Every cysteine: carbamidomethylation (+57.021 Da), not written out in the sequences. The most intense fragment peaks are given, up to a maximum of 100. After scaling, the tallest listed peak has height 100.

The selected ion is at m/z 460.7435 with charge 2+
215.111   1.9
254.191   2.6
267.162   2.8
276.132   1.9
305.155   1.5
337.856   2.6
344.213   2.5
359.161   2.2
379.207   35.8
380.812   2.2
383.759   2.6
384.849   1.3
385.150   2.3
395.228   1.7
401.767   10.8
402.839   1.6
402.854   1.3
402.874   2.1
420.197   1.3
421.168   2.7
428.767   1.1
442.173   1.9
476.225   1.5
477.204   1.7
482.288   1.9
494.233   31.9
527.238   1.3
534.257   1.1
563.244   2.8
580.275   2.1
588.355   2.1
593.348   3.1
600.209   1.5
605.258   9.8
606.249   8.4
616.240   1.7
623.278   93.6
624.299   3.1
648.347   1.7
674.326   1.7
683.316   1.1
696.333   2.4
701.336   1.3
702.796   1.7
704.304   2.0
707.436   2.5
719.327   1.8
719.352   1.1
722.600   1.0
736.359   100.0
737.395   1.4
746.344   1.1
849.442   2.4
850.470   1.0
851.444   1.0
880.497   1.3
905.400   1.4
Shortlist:
#1 ALIEDGFR | 99%
Elemental formula: C41H65N11O13 | Monoisotopic mass: 919.4763 Da | Error: -4.2 ppm | Bond coverage: 5 of 7 | Protein: NAD-specific glutamate dehydrogenase GdhZ (gdhZ, A0A0H3C571) | Protein's organism: Caulobacter vibrioides | Measured neutral mass: 919.472 Da | Order taken from the database: G6-R8
Fragment matches: 379.207 [y3] | 476.225 [y4-18] | 477.204 [y4-17] | 494.233 [y4] | 605.258 [y5-18] | 606.249 [y5-17] | 623.278 [y5] | 719.327 [y6-17] | 736.359 [y6] | 849.442 [y7]

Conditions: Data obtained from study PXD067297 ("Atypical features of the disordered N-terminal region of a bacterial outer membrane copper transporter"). Source organism: Caulobacter vibrioides NA1000. Conditions of this sample: strain: NA1000; medium: PYE. Protease used: trypsin. MS instrument: timsTOF Pro.